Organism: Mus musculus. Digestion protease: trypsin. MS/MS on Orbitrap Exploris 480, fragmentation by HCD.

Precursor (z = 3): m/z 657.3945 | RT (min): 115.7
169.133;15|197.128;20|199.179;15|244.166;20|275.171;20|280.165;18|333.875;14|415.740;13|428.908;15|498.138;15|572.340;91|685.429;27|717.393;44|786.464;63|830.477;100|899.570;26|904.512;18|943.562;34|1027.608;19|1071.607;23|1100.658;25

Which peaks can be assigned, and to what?
y2 +QK (275.17), y5 +PTV (572.34), y6 +L (685.43), y7 +T (786.46), y8 +I (899.57), y9 +Q (1027.61), b6 (717.39), b7 +L (830.48), b7^2+ (415.74), b8 +I (943.56), b9 +Q (1071.61)

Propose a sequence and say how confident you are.
KIFQEALIQITLPTVQK
Match confidence: 0.99
Other contenders: none in contention

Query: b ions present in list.
b6, b7, b8 and b9.

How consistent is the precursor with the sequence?
Calculation gives m/z 657.3943, hence an error of +0.2 ppm.

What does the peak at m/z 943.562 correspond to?
At m/z 943.562: b8, corresponding to the first 8 residues (KIFQEALI), charge 1+.

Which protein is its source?
Protein Niban 1 (Niban1, Q3UW53), residues 493 to 509.